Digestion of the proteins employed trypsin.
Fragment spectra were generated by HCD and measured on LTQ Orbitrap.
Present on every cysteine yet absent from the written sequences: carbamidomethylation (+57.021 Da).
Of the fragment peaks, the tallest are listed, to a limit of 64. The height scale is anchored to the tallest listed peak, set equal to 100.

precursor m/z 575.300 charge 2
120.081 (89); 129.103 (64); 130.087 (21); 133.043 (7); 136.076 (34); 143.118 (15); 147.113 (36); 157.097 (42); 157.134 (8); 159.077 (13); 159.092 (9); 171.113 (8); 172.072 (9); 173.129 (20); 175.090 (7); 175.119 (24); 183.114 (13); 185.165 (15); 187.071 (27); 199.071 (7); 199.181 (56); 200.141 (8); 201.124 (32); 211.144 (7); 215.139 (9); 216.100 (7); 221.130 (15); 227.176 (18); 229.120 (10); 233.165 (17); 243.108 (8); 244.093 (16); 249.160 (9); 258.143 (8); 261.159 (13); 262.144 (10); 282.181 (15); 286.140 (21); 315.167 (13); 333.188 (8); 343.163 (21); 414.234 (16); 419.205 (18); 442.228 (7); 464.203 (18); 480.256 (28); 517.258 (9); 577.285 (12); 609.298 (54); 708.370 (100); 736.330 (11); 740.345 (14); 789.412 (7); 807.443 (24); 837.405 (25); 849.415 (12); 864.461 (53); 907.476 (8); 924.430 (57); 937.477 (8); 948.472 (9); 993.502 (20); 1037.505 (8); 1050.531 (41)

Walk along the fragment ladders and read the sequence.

Precursor: m/z 575.300; charge: 2+; neutral mass: 1148.585 Da.

y fragments, read from the C-terminus, starting with one water and one proton (19.018):
y1 175.119: +156.101 = R
y3 333.188: +158.069 = a gap that fits A + S, or G + T (order open)
y4 480.256: +147.068 = F
y5 609.298: +129.042 = E
y6 708.370: +99.072 = V
y7 807.443: +99.073 = V
y8 864.461: +57.018 = G
y9 993.502: +129.041 = E
y10 1050.531: +57.029 = G
Mass difference, last y ion to MH+: 99.06 = V

b fragments, read from the N-terminus, starting with one proton (1.007):
b? 157.097: +156.090 = a gap that fits R, or G + V (order open)
b? 286.140: +129.043 = E
b? 343.163: +57.023 = G
b? 442.228: +99.065 = V

Reading, N- to C-terminus: VGEGVVEF<158.069>R (unresolved stretches are given as masses).

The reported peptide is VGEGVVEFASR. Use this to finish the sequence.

Gap 158.069 -> AS (158.069)
Whole peptide: calculated 1148.583 Da, measured 1148.585.

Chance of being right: 0.99
Annotation: 175.119 [y1]; 333.188 [y3]; 480.256 [y4]; 609.298 [y5]; 708.370 [y6]; 807.443 [y7]; 864.461 [y8]; 993.502 [y9]; 1050.531 [y10]; 157.097 [b2]; 286.140 [b3]; 343.163 [b4]; 442.228 [b5]; 517.258 [y10-NH3(2+)]; 129.103 [a2]; 258.143 [a3]; 315.167 [a4]; 414.234 [a5]; 159.077 [int. AS]; 187.071 [int. GE]; 201.124 [int. VE-CO]; 229.120 [int. VE]; 244.093 [int. GEG]; 120.081 [imm(F)]